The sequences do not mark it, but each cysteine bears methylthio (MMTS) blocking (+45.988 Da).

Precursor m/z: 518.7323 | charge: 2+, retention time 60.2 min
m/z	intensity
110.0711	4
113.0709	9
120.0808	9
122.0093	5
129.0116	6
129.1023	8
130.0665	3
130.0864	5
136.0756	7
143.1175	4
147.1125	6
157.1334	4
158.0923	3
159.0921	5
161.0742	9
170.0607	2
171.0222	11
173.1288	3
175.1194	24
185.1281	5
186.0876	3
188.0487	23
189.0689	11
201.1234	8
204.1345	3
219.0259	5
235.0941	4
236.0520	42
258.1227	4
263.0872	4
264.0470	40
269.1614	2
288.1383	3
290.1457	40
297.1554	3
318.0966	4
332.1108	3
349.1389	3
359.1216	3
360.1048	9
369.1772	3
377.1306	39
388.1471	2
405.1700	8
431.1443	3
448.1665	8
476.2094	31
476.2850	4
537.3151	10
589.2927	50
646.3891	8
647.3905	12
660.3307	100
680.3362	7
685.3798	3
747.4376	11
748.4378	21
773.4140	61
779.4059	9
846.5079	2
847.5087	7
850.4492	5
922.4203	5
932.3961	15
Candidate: NCLALADDR
Certainty: 99%
Molecular formula: C40H69N13O15S2; Error: +2.2 ppm; Share of listed intensity explained: 63%; Stretches of unproven order: N1-C2
Peak identities: 175.1194 = y1+ | 290.1457 = y2+ | 405.1700 = y3+ | 476.2094 = y4+ | 589.2927 = y5+ | 660.3307 = y6+ | 773.4140 = y7+ | 264.0470 = b2+ | 377.1306 = b3+ | 448.1665 = b4+ | 158.0923 = y1-NH3+ | 388.1471 = y3-NH3+ | 359.1216 = b3-H2O+ | 360.1048 = b3-NH3+ | 431.1443 = b4-NH3+ | 236.0520 = a2+ | 349.1389 = a3+ | 157.1334 = internal LA-CO | 185.1281 = internal LA | 235.0941 = internal CL-CO | 263.0872 = internal CL
Further peaks fit a co-eluting peptide: GMVTGLTLSR, charge 2, m/z 517.79; its peaks: 189.0689 = b2+ | 288.1383 = b3+ | 476.2850 = y4+ | 646.3891 = y6+ | 747.4376 = y7+ | 846.5079 = y8+

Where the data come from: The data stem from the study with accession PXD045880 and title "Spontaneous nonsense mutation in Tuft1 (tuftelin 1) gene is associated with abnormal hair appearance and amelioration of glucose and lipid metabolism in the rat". The biological source of the sample is Rattus norvegicus. Sample conditions: strain: BXH6 recombinant inbred; material: liver; genotype: wild type. The protease here was trypsin. Instrument = Orbitrap Exploris 480; fragmentation = HCD.